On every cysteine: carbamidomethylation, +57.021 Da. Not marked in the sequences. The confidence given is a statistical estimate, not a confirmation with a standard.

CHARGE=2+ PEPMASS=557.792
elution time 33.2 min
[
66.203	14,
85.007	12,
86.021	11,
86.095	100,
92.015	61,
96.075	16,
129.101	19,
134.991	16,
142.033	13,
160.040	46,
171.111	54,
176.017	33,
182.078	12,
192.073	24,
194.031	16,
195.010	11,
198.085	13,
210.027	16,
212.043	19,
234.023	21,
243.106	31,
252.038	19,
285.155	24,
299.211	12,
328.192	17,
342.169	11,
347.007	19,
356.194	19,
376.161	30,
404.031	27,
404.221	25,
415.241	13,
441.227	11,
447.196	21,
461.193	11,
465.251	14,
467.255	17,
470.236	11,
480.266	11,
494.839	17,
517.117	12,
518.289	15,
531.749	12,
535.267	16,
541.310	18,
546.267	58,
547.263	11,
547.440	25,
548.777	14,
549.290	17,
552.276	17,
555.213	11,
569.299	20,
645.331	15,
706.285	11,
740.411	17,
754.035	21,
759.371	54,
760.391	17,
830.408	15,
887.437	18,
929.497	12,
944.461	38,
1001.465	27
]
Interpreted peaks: 182.078: y1 | 376.161: y3 | 447.196: y4 | 546.267: y5 | 645.331: y6 | 759.371: y7 | 830.408: y8 | 887.437: y9 | 944.461: y10 | 1001.465: y11 | 171.111: b2 | 285.155: b4 | 356.194: b5 | 470.236: b6 | 569.299: b7 | 467.255: b11++ | 552.276: b7-NH3 | 541.310: a7 | 548.777: p-H2O++ | 243.106: GAN internal | 86.095: immonium L/I
Ranking:
  LGGGANVVAHGY, probability 0.90
Mods: none | Elemental formula: C49H75N15O15 | Calculated monoisotopic mass: 1113.5567 Da | Matched intensity: 45% | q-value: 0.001 | Measured neutral mass: 1113.569 Da | Termini: one end was not made by the enzyme | Residues whose order the peaks leave open: H10-G11

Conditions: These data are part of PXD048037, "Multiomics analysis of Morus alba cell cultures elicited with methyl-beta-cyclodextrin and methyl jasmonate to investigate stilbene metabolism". The sample was prepared from Morus alba. Sample conditions: material: suspension culture cells; extract: total protein, phenol extraction, tryptic digest; time: 24 h. The peptides result from digestion with trypsin. The mass spectrometer used was 6550 iFunnel Q-TOF LC/MS, with CID as the fragmentation method.